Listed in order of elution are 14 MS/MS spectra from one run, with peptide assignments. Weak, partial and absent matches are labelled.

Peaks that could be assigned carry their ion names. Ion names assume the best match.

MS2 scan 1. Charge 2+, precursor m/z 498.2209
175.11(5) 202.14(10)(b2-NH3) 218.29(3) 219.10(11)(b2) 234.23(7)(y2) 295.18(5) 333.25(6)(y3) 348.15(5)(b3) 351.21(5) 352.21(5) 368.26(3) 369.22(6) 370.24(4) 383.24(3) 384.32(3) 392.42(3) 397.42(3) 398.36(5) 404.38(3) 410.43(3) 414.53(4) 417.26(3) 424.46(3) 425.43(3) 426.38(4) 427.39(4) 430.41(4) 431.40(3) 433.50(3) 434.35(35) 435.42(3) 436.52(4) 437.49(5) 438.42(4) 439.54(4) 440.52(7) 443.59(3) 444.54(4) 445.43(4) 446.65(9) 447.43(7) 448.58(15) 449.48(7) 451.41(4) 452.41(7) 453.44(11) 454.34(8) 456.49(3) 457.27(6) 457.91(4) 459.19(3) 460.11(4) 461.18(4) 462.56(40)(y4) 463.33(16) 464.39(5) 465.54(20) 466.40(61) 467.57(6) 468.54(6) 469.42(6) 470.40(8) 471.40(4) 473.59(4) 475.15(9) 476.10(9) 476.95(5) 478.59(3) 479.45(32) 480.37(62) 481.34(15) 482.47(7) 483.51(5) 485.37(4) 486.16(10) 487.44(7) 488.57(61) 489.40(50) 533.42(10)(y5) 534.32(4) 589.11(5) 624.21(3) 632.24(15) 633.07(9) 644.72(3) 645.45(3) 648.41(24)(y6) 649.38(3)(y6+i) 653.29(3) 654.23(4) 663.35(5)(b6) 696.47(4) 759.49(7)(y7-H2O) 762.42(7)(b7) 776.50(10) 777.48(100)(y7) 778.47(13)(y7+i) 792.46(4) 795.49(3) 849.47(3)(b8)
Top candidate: AM[Oxidation]Q[Deamidated]DAEVSK [firm]
Mods: oxidation on M2 and deamidation on Q3

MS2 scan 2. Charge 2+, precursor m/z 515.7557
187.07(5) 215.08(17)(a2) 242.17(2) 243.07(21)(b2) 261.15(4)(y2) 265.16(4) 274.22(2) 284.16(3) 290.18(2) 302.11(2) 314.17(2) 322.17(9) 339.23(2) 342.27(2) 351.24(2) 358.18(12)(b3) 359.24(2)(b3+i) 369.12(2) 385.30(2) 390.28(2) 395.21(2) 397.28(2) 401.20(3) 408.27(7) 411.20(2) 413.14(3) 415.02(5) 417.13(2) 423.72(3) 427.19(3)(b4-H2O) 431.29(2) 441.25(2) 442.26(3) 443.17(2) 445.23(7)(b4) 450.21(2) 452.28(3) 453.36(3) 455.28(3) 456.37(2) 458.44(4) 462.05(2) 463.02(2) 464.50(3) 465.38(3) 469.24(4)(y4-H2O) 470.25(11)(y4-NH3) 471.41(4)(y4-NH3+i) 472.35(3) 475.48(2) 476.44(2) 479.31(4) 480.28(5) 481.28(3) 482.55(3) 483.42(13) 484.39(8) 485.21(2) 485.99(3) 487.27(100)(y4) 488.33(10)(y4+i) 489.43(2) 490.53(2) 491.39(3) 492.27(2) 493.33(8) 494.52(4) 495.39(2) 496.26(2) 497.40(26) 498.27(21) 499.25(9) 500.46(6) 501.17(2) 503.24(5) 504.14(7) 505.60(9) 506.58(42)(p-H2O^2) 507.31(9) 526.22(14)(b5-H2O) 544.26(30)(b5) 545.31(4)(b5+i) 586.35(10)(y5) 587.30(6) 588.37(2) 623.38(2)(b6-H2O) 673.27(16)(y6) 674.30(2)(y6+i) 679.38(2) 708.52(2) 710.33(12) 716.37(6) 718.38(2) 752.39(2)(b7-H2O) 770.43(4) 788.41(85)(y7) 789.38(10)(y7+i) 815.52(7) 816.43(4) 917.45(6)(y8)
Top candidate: LQ[Deamidated]DSVPENK [firm]
Mods: deamidation on Q2

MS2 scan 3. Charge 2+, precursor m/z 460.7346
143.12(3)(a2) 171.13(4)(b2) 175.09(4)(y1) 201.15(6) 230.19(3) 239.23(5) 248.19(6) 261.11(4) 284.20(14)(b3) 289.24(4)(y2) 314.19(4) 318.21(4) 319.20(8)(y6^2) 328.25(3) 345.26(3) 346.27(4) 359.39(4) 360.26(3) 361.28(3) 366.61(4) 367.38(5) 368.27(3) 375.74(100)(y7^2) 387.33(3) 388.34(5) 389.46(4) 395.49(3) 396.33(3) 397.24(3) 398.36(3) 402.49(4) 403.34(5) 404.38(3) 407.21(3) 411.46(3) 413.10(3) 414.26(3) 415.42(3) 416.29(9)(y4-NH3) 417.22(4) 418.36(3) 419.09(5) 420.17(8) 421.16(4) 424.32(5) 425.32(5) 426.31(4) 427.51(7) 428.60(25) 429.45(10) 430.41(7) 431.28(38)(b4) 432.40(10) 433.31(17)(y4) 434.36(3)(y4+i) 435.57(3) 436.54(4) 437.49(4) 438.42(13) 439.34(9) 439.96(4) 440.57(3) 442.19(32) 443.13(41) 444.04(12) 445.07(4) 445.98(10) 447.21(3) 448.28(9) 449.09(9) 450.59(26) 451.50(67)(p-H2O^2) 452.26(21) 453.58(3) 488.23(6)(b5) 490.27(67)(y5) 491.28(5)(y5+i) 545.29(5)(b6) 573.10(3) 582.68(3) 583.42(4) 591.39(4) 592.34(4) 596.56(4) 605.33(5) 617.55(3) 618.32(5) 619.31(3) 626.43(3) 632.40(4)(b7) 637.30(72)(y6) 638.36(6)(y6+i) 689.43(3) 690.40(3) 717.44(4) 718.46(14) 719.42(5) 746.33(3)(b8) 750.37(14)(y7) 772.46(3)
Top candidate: GLIM[Oxidation]GGSNR [firm]
Mods: oxidation on M4 | Cleavage: one end was not made by the enzyme

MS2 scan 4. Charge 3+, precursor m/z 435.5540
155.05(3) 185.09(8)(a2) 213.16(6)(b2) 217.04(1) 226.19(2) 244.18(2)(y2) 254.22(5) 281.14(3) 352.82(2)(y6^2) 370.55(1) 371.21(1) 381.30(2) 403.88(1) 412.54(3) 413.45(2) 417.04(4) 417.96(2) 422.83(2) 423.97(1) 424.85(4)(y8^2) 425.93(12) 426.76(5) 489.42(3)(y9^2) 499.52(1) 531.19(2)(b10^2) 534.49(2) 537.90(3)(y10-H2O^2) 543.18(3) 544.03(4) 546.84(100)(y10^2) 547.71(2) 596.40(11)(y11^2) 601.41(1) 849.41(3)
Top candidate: LVDQ[Deamidated]SGPPHEPK [good]
Mods: deamidation on Q4

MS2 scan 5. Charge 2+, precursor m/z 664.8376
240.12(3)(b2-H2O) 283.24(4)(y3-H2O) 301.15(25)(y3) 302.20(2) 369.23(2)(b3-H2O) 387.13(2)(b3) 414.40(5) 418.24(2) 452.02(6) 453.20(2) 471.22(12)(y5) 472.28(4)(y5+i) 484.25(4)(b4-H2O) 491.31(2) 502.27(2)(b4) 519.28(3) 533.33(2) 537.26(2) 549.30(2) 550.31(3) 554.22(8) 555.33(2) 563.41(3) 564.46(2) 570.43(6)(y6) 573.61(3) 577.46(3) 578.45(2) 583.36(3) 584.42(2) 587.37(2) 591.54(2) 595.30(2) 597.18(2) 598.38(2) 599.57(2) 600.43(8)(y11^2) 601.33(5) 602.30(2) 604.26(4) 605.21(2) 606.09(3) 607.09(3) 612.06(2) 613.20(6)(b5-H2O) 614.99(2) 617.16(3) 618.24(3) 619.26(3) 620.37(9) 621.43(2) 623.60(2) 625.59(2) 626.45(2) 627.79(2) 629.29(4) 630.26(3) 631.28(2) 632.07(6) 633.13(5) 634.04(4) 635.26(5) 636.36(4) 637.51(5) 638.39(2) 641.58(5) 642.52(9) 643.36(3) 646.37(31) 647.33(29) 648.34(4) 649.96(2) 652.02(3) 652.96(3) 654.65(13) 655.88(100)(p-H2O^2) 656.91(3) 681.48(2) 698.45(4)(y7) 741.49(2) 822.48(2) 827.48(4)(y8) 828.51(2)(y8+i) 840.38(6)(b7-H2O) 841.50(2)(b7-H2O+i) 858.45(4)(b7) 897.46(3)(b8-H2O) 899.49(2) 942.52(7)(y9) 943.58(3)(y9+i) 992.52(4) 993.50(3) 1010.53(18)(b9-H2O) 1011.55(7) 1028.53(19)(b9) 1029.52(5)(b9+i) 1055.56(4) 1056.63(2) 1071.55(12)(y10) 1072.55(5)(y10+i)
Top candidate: EKQ[Deamidated]DEQVGLPGK [firm]
Mods: deamidation on Q3

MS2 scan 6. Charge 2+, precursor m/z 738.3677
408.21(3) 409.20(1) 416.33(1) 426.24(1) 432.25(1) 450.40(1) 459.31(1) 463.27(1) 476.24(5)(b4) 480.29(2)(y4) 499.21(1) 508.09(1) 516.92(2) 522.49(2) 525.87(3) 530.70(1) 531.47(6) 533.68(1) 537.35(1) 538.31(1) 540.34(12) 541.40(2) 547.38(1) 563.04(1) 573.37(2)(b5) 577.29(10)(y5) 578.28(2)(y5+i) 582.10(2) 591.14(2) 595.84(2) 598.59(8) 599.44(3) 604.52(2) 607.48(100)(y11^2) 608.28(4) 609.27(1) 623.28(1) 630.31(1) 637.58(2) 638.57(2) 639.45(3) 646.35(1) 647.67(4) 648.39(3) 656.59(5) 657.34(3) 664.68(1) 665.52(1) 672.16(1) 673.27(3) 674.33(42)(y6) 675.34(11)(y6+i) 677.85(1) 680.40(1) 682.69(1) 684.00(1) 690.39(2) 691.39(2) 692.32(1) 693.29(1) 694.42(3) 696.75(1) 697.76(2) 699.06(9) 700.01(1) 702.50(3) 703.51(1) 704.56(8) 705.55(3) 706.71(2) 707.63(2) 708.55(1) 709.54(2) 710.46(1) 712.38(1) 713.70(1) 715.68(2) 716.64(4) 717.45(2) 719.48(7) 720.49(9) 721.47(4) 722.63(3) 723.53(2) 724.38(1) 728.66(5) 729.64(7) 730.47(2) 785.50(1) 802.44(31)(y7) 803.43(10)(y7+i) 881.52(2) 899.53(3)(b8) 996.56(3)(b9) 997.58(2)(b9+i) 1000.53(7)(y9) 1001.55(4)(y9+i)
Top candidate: FDGRPTKPPPNSY [firm]
Mods: none | Cleavage: one end was not made by the enzyme

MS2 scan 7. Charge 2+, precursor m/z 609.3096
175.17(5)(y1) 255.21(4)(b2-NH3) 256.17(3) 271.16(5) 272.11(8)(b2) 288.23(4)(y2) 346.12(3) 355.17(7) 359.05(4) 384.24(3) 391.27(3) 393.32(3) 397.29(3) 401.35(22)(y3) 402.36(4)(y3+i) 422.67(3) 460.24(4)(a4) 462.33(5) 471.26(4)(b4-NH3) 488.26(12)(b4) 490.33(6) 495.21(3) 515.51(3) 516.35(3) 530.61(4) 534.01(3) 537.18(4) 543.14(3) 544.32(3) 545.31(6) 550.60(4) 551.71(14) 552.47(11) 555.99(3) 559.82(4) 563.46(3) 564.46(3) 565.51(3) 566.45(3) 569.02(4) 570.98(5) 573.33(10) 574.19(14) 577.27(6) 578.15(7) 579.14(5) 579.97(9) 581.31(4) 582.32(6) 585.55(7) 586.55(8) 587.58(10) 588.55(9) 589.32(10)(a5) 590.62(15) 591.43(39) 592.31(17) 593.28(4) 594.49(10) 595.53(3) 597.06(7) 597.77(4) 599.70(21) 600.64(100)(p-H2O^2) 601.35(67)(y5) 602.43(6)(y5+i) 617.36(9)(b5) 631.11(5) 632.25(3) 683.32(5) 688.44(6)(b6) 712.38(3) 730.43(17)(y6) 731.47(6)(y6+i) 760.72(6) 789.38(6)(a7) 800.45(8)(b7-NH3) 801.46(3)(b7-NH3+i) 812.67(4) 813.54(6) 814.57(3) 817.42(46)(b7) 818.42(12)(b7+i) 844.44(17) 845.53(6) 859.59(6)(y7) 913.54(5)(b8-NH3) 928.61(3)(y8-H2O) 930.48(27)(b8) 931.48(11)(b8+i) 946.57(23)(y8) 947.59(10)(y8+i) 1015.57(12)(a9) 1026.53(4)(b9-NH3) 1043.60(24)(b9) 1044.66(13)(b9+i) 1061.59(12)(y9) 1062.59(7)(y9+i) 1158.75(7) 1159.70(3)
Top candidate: RDSEEAEIIR [firm]
Mods: none | Cleavage: one end was not made by the enzyme

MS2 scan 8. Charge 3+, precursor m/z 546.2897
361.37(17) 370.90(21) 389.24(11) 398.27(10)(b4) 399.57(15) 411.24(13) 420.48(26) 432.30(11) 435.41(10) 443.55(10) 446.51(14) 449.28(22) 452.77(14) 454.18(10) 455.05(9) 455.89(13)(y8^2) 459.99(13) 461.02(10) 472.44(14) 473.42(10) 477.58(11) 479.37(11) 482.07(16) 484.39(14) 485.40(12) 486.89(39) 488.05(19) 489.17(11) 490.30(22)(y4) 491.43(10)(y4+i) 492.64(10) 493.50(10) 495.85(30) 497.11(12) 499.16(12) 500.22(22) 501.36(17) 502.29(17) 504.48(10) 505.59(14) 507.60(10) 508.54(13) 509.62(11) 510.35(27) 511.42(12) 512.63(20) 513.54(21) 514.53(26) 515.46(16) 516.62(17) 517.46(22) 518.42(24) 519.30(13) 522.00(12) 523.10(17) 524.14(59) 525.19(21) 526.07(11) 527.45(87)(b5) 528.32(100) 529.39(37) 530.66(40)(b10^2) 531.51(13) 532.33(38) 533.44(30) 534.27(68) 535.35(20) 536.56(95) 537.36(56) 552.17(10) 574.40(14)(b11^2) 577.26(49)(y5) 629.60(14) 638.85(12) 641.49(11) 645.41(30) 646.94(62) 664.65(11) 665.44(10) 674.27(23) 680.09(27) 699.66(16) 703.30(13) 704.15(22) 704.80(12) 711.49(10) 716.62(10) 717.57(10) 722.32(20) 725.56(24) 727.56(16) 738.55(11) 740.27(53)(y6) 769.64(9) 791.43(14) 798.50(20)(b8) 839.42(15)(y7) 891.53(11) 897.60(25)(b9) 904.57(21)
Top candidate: KLGVQ[Deamidated]TVAVYSEADR [good]
Mods: deamidation on Q5

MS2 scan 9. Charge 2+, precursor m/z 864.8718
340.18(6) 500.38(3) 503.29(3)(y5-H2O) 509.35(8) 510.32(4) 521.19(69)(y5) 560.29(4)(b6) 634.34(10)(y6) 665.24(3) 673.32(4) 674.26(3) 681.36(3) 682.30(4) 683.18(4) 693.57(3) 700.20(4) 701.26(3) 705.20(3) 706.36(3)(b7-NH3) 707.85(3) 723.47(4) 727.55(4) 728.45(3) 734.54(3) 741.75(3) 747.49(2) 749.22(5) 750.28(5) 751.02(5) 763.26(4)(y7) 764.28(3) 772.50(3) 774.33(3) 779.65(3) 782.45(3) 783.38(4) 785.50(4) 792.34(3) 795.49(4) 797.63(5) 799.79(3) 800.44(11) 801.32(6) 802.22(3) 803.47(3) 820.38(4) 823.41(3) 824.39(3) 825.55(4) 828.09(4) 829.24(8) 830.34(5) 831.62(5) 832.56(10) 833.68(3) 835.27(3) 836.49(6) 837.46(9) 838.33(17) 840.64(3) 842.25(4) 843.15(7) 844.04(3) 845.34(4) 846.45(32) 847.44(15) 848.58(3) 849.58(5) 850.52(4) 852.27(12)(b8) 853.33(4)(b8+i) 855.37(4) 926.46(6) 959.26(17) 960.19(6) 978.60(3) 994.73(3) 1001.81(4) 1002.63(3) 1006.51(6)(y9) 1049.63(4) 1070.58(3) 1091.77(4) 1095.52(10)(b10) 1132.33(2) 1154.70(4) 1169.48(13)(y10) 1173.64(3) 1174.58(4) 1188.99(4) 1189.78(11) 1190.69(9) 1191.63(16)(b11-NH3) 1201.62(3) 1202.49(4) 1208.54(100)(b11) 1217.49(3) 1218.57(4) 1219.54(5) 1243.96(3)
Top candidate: SGNSDVYENEIPGGQY [good]
Mods: none | Cleavage: one end was not made by the enzyme

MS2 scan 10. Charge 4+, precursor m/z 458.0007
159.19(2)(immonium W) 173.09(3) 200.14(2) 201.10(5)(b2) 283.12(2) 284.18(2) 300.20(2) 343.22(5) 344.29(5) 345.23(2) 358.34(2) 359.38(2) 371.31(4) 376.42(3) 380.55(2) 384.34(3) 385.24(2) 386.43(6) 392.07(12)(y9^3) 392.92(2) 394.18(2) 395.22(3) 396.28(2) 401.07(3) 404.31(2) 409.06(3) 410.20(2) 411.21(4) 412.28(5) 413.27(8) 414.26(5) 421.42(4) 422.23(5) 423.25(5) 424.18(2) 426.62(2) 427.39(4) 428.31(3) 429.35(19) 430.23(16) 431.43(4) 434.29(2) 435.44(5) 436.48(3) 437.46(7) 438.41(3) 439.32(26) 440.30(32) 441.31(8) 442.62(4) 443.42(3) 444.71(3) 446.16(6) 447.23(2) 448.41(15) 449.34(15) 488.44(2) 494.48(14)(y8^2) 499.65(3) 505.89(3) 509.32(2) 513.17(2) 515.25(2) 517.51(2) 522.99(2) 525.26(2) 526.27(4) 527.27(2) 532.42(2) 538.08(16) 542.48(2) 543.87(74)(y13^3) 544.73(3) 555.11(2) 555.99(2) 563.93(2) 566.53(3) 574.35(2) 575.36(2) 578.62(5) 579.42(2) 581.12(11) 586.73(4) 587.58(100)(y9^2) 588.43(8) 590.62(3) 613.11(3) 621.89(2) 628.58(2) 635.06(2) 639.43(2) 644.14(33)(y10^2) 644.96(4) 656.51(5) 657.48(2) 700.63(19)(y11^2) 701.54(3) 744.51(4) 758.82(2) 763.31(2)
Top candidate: AQ[Deamidated]NDLIWNIKDELKK [fair]; AQN[Deamidated]DLIWNIKDELKK [speculative]

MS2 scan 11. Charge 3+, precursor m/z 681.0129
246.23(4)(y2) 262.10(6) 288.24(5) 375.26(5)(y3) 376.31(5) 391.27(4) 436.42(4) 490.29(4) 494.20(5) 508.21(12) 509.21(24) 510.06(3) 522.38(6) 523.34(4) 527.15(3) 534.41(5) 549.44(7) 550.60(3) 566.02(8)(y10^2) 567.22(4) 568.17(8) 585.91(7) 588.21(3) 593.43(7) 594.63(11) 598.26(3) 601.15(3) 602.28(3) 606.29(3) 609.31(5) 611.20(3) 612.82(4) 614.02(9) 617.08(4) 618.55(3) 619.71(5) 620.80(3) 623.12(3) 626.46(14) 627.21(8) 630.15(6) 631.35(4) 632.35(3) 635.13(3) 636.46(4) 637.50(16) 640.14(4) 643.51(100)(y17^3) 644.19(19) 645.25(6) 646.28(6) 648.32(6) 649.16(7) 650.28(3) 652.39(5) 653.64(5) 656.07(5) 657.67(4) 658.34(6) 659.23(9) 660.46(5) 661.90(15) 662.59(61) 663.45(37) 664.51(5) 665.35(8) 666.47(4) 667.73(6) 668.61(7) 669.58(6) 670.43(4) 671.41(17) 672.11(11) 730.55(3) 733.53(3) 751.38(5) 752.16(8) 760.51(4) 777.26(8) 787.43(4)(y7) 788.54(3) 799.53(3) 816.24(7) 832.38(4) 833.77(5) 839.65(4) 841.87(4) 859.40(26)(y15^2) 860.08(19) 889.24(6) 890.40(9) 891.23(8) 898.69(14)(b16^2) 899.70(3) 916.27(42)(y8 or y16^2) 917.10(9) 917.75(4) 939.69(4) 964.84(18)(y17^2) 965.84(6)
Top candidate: IPLSQ[Deamidated]EEITLQ[Deamidated]GHAFEAR [good]
Mods: deamidation on Q5 and deamidation on Q11

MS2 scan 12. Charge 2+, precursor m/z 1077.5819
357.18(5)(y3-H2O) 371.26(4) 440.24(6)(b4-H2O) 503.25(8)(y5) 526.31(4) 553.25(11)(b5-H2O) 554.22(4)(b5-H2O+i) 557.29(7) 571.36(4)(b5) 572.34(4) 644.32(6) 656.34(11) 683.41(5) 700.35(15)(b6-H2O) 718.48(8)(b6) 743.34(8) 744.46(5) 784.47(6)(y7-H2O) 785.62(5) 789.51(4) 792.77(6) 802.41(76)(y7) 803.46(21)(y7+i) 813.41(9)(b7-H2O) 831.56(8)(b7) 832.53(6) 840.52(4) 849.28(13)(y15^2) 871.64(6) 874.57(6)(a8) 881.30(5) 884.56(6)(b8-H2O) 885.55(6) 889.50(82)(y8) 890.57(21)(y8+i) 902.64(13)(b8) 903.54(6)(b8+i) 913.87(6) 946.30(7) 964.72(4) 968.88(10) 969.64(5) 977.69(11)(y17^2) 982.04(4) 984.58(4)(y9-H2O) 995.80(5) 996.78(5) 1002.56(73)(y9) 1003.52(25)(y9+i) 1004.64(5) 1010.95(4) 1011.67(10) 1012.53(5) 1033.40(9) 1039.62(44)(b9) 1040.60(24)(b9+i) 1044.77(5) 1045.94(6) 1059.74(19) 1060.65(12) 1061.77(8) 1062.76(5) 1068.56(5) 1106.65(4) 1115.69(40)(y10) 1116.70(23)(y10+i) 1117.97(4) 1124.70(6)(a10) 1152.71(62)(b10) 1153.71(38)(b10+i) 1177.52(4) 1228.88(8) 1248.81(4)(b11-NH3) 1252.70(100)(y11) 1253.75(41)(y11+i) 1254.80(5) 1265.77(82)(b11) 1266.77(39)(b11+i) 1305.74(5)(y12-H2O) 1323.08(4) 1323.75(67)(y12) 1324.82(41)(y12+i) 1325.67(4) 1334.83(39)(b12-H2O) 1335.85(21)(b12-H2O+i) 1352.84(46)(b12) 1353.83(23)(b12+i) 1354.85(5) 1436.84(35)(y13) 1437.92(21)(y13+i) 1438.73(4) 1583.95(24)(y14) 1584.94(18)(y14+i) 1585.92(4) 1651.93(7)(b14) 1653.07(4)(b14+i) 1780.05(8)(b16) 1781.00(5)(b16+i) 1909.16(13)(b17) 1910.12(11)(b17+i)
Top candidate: SLQELFLAHILSPW[Oxidation]GAEVK [fair]

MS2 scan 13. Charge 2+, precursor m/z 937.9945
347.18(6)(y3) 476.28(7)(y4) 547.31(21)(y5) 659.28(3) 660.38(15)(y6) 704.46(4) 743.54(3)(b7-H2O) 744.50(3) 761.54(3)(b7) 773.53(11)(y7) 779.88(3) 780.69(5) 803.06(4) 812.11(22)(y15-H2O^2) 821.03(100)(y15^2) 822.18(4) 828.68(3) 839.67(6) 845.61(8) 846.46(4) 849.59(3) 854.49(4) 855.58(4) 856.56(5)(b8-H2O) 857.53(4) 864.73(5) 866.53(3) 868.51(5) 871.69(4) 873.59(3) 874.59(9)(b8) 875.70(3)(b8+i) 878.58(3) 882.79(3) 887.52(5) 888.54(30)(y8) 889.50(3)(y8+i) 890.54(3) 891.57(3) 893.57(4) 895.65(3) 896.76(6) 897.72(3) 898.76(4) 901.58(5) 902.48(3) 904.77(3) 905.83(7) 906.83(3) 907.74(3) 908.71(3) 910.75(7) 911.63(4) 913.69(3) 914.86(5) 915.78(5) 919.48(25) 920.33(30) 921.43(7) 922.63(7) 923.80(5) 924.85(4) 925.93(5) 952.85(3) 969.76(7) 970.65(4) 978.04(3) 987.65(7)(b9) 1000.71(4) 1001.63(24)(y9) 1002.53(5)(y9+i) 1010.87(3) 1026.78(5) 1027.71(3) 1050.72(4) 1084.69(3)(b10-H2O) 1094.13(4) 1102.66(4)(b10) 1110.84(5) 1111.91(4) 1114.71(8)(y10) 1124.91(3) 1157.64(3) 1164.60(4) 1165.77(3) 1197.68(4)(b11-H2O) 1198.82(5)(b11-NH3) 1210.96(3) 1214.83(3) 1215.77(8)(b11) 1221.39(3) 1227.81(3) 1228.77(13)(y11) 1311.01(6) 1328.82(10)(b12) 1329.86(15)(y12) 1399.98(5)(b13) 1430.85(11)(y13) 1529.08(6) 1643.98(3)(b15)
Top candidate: FSPLTTNLIN[Deamidated]LLAEN[Deamidated]GR [firm]
Mods: deamidation on N10 and deamidation on N15

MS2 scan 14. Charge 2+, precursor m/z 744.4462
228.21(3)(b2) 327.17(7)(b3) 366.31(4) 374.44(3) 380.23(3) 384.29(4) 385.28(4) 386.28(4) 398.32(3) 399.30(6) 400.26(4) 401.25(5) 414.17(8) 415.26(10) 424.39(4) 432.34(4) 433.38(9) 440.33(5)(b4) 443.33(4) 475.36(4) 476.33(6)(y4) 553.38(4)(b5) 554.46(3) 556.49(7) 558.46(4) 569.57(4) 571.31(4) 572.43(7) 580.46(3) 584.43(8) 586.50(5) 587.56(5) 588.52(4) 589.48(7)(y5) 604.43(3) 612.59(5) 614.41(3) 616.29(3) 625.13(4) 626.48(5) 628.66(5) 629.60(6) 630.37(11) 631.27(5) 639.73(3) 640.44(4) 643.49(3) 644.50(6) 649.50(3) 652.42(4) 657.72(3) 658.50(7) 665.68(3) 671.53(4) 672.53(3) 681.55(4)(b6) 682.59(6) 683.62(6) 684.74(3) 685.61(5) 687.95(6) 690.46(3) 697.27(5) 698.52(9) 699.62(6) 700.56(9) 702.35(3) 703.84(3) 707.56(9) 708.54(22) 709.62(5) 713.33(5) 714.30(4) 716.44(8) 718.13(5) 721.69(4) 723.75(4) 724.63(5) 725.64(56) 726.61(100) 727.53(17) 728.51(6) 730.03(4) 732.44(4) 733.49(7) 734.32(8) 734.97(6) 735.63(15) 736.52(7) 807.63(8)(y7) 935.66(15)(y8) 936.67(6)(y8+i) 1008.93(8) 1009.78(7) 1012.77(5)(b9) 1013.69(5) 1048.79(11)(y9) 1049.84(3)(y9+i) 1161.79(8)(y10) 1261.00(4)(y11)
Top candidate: INVLLQAFISQ[Deamidated]LK [fair]; INVLLQ[Deamidated]AFISQLK [speculative]

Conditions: Species sampled: Homo sapiens. The study maps proteins bound to the long non-coding RNA TUG1 in HEK293T cells by CRISPR-guided proximity biotinylation (CARPID) followed by quantitative mass spectrometry, under normal conditions and after camptothecin treatment. MALAT1-targeted CARPID serves as a specificity comparison. Experimental condition: strain: HEK293T; material: cells; treatment: bait: MALAT1-targeting guide RNA; method: CARPID proximity labelling, LC-MS/MS. Protein cleavage by trypsin. Fragment tolerance: 0.5 m/z.